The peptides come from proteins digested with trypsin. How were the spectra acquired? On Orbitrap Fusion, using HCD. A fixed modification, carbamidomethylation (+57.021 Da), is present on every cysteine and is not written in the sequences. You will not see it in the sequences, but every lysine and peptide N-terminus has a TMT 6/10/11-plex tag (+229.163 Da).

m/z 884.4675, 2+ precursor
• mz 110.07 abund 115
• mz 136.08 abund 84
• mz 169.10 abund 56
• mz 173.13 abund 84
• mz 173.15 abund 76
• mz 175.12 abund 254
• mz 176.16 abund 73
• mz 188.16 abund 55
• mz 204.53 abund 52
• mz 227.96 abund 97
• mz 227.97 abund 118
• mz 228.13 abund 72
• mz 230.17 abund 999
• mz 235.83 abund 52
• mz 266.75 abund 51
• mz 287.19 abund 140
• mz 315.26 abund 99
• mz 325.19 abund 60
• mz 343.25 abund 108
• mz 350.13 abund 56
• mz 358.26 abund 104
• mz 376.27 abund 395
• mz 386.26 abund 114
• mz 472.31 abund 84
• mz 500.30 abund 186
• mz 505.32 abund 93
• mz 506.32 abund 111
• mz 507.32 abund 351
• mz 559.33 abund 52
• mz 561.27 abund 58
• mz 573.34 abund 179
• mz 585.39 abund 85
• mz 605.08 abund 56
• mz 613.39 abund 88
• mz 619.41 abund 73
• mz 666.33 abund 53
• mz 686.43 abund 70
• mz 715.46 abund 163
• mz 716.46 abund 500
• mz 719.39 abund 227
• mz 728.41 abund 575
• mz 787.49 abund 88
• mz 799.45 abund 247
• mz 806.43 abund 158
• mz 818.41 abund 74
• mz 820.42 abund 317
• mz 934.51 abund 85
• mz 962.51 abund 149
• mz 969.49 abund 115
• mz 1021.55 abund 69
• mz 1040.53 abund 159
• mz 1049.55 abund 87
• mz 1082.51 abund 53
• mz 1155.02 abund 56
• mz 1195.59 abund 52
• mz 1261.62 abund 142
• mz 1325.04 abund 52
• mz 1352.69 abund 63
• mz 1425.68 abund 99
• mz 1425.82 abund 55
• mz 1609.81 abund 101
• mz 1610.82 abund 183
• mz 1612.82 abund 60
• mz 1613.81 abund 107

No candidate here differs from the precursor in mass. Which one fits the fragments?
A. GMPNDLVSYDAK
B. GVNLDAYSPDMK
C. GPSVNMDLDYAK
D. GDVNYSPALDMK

Result: B, GVNLDAYSPDMK. Totals of matched b and y ions: 2 for A, 15 for B, 2 for C and 4 for D.

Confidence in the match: very high, 99%
Peak identities:
376.27	y1
507.32	y2
719.39	y4
806.43	y5
969.49	y6
1040.53	y7
287.19	b1
386.26	b2
500.30	b3
613.39	b4
728.41	b5
799.45	b6
962.51	b7
1049.55	b8
1261.62	b10
358.26	a2
472.31	a3
585.39	a4
934.51	a7
1021.55	a8
350.13	internal DAY
136.08	imm(Y)
230.17	tag ion